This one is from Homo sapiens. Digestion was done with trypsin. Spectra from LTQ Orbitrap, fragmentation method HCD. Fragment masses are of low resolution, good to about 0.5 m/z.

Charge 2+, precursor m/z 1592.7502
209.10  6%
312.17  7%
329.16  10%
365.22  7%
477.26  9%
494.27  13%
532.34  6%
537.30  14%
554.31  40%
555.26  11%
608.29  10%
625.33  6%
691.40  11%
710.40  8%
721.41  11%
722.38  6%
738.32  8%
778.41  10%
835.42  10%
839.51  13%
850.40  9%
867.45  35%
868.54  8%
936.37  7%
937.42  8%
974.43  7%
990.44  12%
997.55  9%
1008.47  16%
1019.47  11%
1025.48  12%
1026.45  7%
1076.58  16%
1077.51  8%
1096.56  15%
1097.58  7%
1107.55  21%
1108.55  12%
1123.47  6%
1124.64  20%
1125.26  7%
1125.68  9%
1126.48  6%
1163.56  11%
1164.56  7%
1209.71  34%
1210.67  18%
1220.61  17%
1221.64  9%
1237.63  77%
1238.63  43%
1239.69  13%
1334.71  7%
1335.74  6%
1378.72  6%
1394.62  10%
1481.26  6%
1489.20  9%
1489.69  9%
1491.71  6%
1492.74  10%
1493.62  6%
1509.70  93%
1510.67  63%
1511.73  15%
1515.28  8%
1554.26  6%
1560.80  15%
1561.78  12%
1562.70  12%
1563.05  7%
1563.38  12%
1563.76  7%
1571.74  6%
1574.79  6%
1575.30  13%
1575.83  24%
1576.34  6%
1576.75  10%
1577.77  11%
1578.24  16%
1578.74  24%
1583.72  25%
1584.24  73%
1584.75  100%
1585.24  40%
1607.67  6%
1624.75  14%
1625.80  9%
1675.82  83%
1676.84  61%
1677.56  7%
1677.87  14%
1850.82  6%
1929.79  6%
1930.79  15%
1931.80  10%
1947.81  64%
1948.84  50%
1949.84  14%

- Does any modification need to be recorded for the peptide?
  No.

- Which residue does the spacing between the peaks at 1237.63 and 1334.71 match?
  Here the gap is 97.08, a match for proline (P) with its residue mass of 97.05.

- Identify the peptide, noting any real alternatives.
  AHREMLESAVLPPEDMSQSGPSGSHPQGPR
Chance of being right: 99%

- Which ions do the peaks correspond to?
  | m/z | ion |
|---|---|
| 209.10 | b2 |
| 312.17 | y3-NH3 |
| 329.16 | y3 |
| 365.22 | b3 |
| 477.26 | b4-NH3 |
| 494.27 | b4 |
| 537.30 | y5-NH3 |
| 554.31 | y5 |
| 555.26 | y5 iso1 |
| 608.29 | b5-NH3 |
| 625.33 | b5 |
| 691.40 | y6 |
| 710.40 | a6 |
| 721.41 | b6-NH3 |
| 722.38 | b6-NH3 iso1 |
| 738.32 | b6 |
| 778.41 | y7 |
| 835.42 | y8 |
| 839.51 | a7 |
| 850.40 | b7-NH3 |
| 867.45 | b7 |
| 868.54 | b7 iso1 |
| 936.37 | b8-H2O |
| 937.42 | b8-NH3 |
| 974.43 | y19^2+ |
| 997.55 | a9 |
| 1008.47 | b9-NH3 |
| 1019.47 | y10 |
| 1025.48 | b9 |
| 1026.45 | b9 iso1 |
| 1076.58 | y11 |
| 1077.51 | y11 iso1 |
| 1096.56 | a10 |
| 1107.55 | b10-NH3 |
| 1108.55 | b10-NH3 iso1 |
| 1124.64 | b10 |
| 1163.56 | y12 |
| 1164.56 | y12 iso1 |
| 1209.71 | a11 |
| 1220.61 | b11-NH3 |
| 1221.64 | b11-NH3 iso1 |
| 1237.63 | b11 |
| 1238.63 | b11 iso1 |
| 1334.71 | b12 |
| 1335.74 | b12 iso1 |
| 1378.72 | y14 |
| 1491.71 | y15-H2O |
| 1492.74 | y15-NH3 |
| 1493.62 | y15-NH3 iso1 |
| 1509.70 | y15 |
| 1510.67 | y15 iso1 |
| 1560.80 | b14 |
| 1561.78 | b14 iso1 |
| 1583.72 | p-H2O^2+ |
| 1607.67 | y16-NH3 |
| 1624.75 | y16 |
| 1625.80 | y16 iso1 |
| 1675.82 | b15 |
| 1676.84 | b15 iso1 |
| 1850.82 | y18 |
| 1929.79 | y19-H2O |
| 1930.79 | y19-NH3 |
| 1931.80 | y19-NH3 iso1 |
| 1947.81 | y19 |
| 1948.84 | y19 iso1 |

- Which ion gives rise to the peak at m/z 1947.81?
  Identity of m/z 1947.81: y19 - the last 19 residues (PPEDMSQSGPSGSHPQGPR), charge 1+.

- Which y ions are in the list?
  y3, y5, y6, y7, y8, y10, y11, y12, y14, y15, y16, y18 and y19.